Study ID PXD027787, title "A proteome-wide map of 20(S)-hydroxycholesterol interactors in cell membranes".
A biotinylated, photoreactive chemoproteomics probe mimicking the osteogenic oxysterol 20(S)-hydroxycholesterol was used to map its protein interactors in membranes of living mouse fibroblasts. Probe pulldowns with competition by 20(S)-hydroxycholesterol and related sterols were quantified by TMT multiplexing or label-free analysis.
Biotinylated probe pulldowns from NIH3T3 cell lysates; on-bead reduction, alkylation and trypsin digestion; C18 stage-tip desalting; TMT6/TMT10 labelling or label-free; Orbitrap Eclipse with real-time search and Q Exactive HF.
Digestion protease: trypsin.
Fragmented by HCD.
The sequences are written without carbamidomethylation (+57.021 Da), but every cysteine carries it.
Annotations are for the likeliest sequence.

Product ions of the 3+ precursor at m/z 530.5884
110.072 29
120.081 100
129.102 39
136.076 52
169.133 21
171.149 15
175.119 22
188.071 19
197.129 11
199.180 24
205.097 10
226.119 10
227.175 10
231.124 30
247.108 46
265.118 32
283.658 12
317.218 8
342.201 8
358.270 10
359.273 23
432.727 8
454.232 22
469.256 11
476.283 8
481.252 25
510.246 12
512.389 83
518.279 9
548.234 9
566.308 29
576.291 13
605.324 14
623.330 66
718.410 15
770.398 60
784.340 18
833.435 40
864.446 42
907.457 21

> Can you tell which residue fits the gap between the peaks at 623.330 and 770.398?
Measured gap 147.068 versus residue mass 147.068: a match to phenylalanine (F).

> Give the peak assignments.
- 175.12: y1+
- 469.26: y3+
- 566.31: y4+
- 283.66: y4++
- 623.33: y5+
- 770.40: y6+
- 907.46: y7+
- 454.23: y7++
- 518.28: y8++
- 265.12: a2+
- 205.10: FG internal
- 110.07: imm. H
- 120.08: imm. F
- 136.08: imm. Y

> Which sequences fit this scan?
  EYFDKHFGPFFR (very strong, 99%)

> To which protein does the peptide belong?
NPC intracellular cholesterol transporter 1 (Npc1, O35604), residues 393 to 404.